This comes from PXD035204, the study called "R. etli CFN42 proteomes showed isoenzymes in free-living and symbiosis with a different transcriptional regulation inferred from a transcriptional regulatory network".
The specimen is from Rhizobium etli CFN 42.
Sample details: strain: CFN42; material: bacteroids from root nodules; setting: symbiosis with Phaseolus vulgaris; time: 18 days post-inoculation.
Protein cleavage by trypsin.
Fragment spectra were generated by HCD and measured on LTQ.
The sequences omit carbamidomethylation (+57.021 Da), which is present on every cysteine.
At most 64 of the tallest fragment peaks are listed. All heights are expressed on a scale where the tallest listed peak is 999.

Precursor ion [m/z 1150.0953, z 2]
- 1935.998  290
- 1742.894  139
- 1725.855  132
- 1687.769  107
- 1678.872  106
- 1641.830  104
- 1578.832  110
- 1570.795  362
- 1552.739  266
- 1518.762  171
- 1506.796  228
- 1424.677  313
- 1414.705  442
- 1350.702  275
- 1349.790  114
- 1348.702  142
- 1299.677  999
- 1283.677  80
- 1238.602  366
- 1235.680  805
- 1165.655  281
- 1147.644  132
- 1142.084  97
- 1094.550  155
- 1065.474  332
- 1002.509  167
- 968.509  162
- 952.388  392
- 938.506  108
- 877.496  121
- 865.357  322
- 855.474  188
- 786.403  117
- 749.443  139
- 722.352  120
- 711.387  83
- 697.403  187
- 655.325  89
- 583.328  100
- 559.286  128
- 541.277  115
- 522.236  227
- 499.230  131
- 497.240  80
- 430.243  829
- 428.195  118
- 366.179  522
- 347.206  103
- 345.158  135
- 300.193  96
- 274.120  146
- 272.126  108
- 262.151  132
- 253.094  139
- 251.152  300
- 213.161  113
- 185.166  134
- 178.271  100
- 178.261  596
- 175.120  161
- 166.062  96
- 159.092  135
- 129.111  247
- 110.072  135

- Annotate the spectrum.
  y1 +R at 175.12, y2 +S at 262.15, y4 +PA at 430.24, y7 +GPI at 697.40, y9 +GT at 855.47, y10 +M(+15.99) at 1002.51, y13 +PSI at 1299.68, y14 +D at 1414.71, y16 +GV at 1570.80, y17 +A at 1641.83, y18 +T at 1742.89, b2 +IV at 213.16, b3 +S at 300.19, y10-64 at 938.51, y13-64 at 1235.68, y14-64 at 1350.70, y16-64 at 1506.80, y18-64 at 1678.87, y18-17 at 1725.86, y20-64 at 1936.00, b7-18 at 711.39, a2 at 185.17, int GVD at 272.13, int SWA at 345.16, imm(W) at 159.09

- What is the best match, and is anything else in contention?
  IVSWATAGVDPSIM(+15.99)GTGPIPASR
Conf.: 99%
Alternatives: none

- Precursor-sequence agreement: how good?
  The mass error is +3.6 ppm, as the calculated m/z is 1150.0912.

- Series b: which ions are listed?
  b2 and b3.

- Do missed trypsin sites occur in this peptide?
  None present.

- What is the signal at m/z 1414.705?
  Ion y14 is the peak at m/z 1414.705: the last 14 residues (DPSIMGTGPIPASR), charge 1+.